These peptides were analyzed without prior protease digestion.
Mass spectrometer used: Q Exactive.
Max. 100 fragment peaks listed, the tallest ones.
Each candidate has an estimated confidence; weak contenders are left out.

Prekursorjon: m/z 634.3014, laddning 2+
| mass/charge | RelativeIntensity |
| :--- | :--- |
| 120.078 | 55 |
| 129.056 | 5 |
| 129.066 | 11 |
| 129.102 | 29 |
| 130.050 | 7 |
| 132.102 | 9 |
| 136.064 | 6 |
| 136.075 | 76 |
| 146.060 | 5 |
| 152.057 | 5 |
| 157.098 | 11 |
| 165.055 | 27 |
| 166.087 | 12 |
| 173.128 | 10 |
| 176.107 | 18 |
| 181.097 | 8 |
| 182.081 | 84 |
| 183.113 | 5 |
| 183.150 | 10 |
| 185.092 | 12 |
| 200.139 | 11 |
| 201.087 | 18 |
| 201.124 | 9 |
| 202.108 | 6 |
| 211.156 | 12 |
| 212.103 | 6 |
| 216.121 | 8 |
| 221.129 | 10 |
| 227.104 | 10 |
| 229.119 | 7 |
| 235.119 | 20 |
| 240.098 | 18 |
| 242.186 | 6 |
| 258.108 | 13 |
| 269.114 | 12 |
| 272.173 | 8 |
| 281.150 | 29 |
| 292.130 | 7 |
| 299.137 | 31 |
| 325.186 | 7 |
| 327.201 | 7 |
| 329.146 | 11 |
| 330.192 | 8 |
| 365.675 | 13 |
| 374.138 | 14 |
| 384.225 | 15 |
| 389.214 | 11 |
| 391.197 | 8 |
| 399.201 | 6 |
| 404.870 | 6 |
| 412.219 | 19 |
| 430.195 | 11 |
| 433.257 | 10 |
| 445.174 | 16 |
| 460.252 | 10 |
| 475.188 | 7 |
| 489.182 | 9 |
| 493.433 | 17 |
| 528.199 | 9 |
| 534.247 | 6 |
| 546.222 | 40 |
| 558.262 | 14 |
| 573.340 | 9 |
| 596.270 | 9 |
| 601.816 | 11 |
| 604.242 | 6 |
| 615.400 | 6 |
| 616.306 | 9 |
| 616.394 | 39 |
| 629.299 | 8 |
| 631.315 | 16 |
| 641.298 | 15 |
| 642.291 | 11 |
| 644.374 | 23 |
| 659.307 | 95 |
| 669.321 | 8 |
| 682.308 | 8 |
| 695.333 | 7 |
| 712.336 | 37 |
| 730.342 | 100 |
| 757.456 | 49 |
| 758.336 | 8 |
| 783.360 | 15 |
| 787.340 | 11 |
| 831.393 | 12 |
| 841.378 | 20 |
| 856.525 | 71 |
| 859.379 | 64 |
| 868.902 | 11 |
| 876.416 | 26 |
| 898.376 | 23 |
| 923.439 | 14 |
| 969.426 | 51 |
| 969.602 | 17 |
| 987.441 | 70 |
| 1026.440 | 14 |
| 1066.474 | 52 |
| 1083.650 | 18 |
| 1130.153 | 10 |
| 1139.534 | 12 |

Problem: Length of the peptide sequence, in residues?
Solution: Length: 11 residues.

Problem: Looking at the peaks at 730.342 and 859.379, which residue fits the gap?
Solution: The residue matching the gap of 129.037 is glutamate (E), residue mass 129.043.

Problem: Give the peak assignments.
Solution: y1 +Y (182.08) | y2 +V (281.15) | b4 (475.19) | b5 +A (546.22) | b6 +L (659.31) | b7 +A (730.34) | b8 +E (859.38) | b9 +Q (987.44) | y3-H2O (391.20) | b2-H2O (181.10) | b6-H2O (641.30) | b7-H2O (712.34) | b8-H2O (841.38) | b9-H2O (969.43) | a6 (631.32) | a8 (831.39) | int(AEQ) (329.15) | int(PM(+15.99)E) (374.14) | int(PM(+15.99)EA) (445.17) | int(PM(+15.99)EAL) (558.26) | int(PM(+15.99)EALA) (629.30) | Imm-Y (136.08)

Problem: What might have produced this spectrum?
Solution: TPM(+15.99)EALAEQVY
How sure: 98%

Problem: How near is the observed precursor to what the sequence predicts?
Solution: The mass error is +6.3 ppm, as the calculated m/z is 634.2974.

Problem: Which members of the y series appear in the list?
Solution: y1 and y2.

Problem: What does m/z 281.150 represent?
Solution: The ion at m/z 281.150 is y2, corresponding to the last 2 residues (VY), charge 1+.

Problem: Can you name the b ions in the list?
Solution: b4, b5, b6, b7, b8 and b9.